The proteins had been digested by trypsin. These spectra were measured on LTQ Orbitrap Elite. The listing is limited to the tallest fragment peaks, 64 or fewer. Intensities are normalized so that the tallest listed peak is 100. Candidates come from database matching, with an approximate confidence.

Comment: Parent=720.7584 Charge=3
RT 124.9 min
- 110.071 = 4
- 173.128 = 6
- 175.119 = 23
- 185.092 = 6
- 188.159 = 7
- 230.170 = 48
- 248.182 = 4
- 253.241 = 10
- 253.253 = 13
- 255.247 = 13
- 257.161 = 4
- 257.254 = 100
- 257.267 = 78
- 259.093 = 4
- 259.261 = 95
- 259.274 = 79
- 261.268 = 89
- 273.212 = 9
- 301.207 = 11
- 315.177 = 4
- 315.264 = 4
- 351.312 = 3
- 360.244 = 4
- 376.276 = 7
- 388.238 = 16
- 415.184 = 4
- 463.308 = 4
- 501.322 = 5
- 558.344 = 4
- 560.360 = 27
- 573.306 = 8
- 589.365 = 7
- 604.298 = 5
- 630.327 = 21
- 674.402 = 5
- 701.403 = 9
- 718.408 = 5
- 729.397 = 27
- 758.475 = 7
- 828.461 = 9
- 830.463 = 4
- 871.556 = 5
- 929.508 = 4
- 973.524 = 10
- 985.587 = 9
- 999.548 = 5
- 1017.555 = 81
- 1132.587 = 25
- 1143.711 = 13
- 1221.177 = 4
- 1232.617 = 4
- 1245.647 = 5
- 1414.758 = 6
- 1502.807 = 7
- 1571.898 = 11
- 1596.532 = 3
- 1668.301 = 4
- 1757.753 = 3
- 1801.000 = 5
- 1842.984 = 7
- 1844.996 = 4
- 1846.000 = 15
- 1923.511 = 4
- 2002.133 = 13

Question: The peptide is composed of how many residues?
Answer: A total of 16 residues.

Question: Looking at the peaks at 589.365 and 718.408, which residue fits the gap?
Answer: The gap is 129.043, which matches glutamate (E), residue mass 129.043.

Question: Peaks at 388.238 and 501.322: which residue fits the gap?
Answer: A difference of 113.084 is observed; it matches leucine or isoleucine (L/I), residue mass 113.084.

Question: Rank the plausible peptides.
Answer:
#1 [TMT6plex]-ASIGK[TMT6plex]LN[Deamidated]GIEEITTVR	99%

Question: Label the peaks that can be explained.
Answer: 175.12 y1+, 230.17 cleaved tag, 257.16 y2-NH3+, 273.21 a1+, 301.21 b1+, 360.24 a2+, 388.24 b2+, 415.18 internal N[Deamidated]GIE, 501.32 b3+, 558.34 b4+, 589.37 y5+, 718.41 y6+, 999.55 y9-H2O+, 1017.56 y9+, 1132.59 y10+, 1143.71 b7+, 1571.90 b11+

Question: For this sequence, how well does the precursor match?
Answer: Calculated m/z: 720.7595; error: -1.6 ppm.

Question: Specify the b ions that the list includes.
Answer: b1, b2, b3, b4, b7 and b11.

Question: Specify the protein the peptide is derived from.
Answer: Uncharacterized protein (MGAL_10B092382B, A0A8B6HP92), residues 881 to 896.

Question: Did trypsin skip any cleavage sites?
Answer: 1 missed: after K5.